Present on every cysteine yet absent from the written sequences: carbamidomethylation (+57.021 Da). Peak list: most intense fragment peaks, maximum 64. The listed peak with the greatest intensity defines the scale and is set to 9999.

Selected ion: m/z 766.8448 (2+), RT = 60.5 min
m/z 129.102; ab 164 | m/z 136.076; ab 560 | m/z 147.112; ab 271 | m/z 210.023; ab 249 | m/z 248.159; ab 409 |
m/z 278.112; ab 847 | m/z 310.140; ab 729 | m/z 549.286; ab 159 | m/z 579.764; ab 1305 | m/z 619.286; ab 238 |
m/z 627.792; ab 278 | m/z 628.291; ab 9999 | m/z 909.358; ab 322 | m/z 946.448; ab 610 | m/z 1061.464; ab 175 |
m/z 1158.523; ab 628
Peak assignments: y(1)+ +K = 147.11, y(2)+ +T = 248.16, y(5)+ +SDV = 549.29, y(10)+ = 946.45, y(11)+ +N(deam) = 1061.46, y(12)+ +P = 1158.52, y(12)++ = 579.76, y(13)++ +P = 628.29, b(2)+ +YN = 278.11, y(1)-H2O+ = 129.10, y(13)-H2O++ = 619.29, internal PPN(deam) = 310.14, immonium Y = 136.08
Suggested sequence: YNPPN(deam)GGPADSDVTK
Certainty: high, 98%
Mods: deamidation on N5
Elemental formula: C65H97N17O26
Precursor mass error: -2.6 ppm
Cleavages seen: 7 of 14
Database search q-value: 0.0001
Protein match: Phosphoglucomutase (pgm, Q88GY7)
Protein positions: 158-172
Organism: Pseudomonas putida

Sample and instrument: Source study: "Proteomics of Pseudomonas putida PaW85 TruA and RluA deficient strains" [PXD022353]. Source species: Pseudomonas putida KT2440. Enzyme: trypsin. Recorded on LTQ Orbitrap XL.